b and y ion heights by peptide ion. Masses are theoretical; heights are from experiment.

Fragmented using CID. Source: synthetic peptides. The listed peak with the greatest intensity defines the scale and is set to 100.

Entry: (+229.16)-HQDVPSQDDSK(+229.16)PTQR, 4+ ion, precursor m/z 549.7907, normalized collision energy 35
1. 248.15, Intensität 2 b2 2+
2. 305.66, Intensität 1 b3 2+
3. 355.20, Intensität 29 b4 2+
4. 367.23, Intensität 4 b1
5. 404.23, Intensität 2 y3
6. 496.59, Intensität 69 y11 3+
7. 501.28, Intensität 2 y4
8. 529.62, Intensität 3 y12 3+
9. 530.80, Intensität 5 y7 2+
10. 565.96, Intensität 1 b11 3+
11. 568.78, Intensität 1 b8 2+
12. 588.31, Intensität 5 y8 2+
13. 610.31, Intensität 8 b3
14. 626.29, Intensität 2 b9 2+
15. 709.38, Intensität 20 b4
16. 744.39, Intensität 100 y11 2+
17. 793.92, Intensität 1 y12 2+

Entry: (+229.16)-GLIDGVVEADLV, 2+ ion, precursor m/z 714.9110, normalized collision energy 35
1. 513.36, Intensität 13 b3
2. 546.28, Intensität 27 y5
3. 628.39, Intensität 7 b4
4. 645.35, Intensität 27 y6
5. 685.41, Intensität 7 b5
6. 784.48, Intensität 100 b6
7. 883.55, Intensität 73 b7
8. 916.46, Intensität 7 y9
9. 1012.59, Intensität 20 b8
10. 1083.62, Intensität 13 b9
11. 1198.65, Intensität 73 b10

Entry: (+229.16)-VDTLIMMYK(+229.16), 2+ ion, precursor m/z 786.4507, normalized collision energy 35
1. 329.24, Intensität 22 b1
2. 376.28, Intensität 43 y1
3. 444.27, Intensität 100 b2
4. 539.34, Intensität 51 y2
5. 545.31, Intensität 29 b3
6. 658.40, Intensität 60 b4
7. 670.38, Intensität 40 y3
8. 771.48, Intensität 67 b5
9. 801.42, Intensität 63 y4
10. 902.52, Intensität 44 b6
11. 914.50, Intensität 45 y5
12. 1027.59, Intensität 24 y6
13. 1033.56, Intensität 26 b7
14. 1128.64, Intensität 84 y7
15. 1196.63, Intensität 20 b8
16. 1243.66, Intensität 44 y8

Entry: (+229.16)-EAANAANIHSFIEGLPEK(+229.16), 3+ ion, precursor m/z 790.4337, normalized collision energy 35
1. 359.21, Intensität 1 b1
2. 376.28, Intensität 10 y1
3. 501.29, Intensität 1 b3
4. 505.32, Intensität 2 y2
5. 561.30, Intensität 12 b9 2+
6. 602.37, Intensität 100 y3
7. 604.81, Intensität 22 b10 2+
8. 615.33, Intensität 4 b4
9. 678.35, Intensität 11 b11 2+
10. 686.37, Intensität 4 b5
11. 693.38, Intensität 4 y10 2+
12. 715.46, Intensität 9 y4
13. 734.89, Intensität 21 b12 2+
14. 749.93, Intensität 1 y11 2+
15. 757.40, Intensität 4 b6
16. 772.48, Intensität 29 y5
17. 799.41, Intensität 30 b13 2+
18. 827.92, Intensität 75 b14 2+
19. 871.45, Intensität 23 b7
20. 884.46, Intensität 91 b15 2+
21. 901.52, Intensität 22 y6
22. 984.53, Intensität 22 b8
23. 997.51, Intensität 4 b17 2+
24. 1014.60, Intensität 12 y7
25. 1121.59, Intensität 2 b9
26. 1161.67, Intensität 8 y8
27. 1248.70, Intensität 9 y9
28. 1385.76, Intensität 2 y10

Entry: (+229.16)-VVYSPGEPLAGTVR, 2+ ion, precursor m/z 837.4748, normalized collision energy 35
1. 329.24, Intensität 51 b1
2. 428.31, Intensität 58 b2
3. 432.26, Intensität 4 y4
4. 498.78, Intensität 1 y10 2+
5. 503.29, Intensität 4 y5
6. 591.37, Intensität 57 b3
7. 616.38, Intensität 1 y6
8. 678.40, Intensität 73 b4
9. 713.43, Intensität 94 y7
10. 775.46, Intensität 1 b5
11. 842.47, Intensität 2 y8
12. 899.49, Intensität 9 y9
13. 961.52, Intensität 69 b7
14. 996.55, Intensität 100 y10
15. 1058.57, Intensität 1 b8
16. 1083.58, Intensität 62 y11
17. 1171.66, Intensität 8 b9
18. 1242.69, Intensität 7 b10
19. 1246.64, Intensität 72 y12
20. 1299.71, Intensität 3 b11
21. 1345.71, Intensität 72 y13
22. 1400.76, Intensität 3 b12
23. 1499.83, Intensität 6 b13

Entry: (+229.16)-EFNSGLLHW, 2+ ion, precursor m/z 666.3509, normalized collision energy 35
1. 205.10, Intensität 1 y1
2. 342.16, Intensität 23 y2
3. 359.21, Intensität 3 b1
4. 455.24, Intensität 5 y3
5. 487.25, Intensität 12 y8 2+
6. 506.28, Intensität 2 b2
7. 564.31, Intensität 100 b8 2+
8. 568.32, Intensität 1 y4
9. 620.32, Intensität 3 b3
10. 625.35, Intensität 2 y5
11. 707.36, Intensität 1 b4
12. 764.38, Intensität 6 b5
13. 877.46, Intensität 25 b6
14. 973.49, Intensität 7 y8
15. 990.55, Intensität 81 b7
16. 1127.60, Intensität 3 b8